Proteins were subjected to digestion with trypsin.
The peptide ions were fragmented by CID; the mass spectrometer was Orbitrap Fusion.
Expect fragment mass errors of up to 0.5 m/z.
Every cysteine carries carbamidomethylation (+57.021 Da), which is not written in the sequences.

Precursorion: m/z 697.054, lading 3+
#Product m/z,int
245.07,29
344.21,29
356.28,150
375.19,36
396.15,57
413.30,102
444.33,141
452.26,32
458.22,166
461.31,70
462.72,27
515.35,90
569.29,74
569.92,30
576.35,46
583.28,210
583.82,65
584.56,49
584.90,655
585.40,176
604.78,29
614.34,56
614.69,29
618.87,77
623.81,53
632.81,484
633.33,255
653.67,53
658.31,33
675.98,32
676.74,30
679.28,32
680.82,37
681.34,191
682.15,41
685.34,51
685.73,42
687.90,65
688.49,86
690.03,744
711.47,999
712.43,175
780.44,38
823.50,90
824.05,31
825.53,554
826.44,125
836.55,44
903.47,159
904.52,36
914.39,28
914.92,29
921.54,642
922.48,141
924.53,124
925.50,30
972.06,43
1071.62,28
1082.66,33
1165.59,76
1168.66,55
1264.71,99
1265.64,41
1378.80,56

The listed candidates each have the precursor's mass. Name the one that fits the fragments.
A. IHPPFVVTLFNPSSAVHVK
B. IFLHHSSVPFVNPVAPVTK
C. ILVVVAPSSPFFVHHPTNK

IFLHHSSVPFVNPVAPVTK, labeled B. Tally of matched b and y ions: 8 for A, 23 for B and 2 for C.

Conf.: near certain
Annotation: b3-H2O or y7²⁺ 356.28, y8²⁺ 413.30, y4 444.33, b8²⁺ 461.31, y9²⁺ 462.72, y5 515.35, b10²⁺ 583.28, y11²⁺ 584.90, y6 614.34, b11²⁺ 632.81, b12-NH3²⁺ or b12-H2O²⁺ 681.34, b12²⁺ 690.03, y7 711.47, y7 13C 712.43, b15²⁺ 823.50, y8 825.53, y8 13C 826.44, b8-H2O 903.47, b8-H2O 13C 904.52, b8 or b17²⁺ 921.54, y9 924.53, y9 13C 925.50, b18²⁺ 972.06, y10 1071.62, b10 1165.59, y11 1168.66, b11 1264.71, b11 13C 1265.64, b12 1378.80